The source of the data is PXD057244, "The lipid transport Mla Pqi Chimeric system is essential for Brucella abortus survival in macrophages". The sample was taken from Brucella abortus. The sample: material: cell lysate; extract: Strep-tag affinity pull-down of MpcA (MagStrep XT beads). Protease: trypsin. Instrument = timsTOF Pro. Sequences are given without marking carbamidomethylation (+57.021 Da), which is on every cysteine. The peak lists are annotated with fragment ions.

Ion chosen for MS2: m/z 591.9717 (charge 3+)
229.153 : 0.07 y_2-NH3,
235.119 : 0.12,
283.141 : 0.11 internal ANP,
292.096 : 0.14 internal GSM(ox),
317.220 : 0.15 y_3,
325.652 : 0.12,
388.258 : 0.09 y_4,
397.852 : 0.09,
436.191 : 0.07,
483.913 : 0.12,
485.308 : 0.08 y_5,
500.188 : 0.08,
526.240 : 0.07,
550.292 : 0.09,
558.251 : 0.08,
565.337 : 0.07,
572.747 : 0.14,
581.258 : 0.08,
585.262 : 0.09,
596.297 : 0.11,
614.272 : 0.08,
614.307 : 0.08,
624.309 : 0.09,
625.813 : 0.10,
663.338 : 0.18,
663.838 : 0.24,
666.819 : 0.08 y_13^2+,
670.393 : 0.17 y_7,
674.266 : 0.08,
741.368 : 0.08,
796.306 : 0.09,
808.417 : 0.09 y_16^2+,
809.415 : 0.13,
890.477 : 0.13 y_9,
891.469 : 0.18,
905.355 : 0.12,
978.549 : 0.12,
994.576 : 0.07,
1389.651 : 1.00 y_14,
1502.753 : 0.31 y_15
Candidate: GTLLGSM(ox)AHGYANPAAVK
Estimated confidence: secure
Precursor error: +3.0 ppm
Share of listed intensity explained: 45%
Source protein: Probable sugar-binding periplasmic protein (BruAb2_0537, O06875)
Position in protein: 372-389
Taxon: Brucella abortus
Neutral mass: 1772.893 Da
Order not shown by the fragments: G1-T2, S6-H9, G10-Y11, A12-N13, A16-K18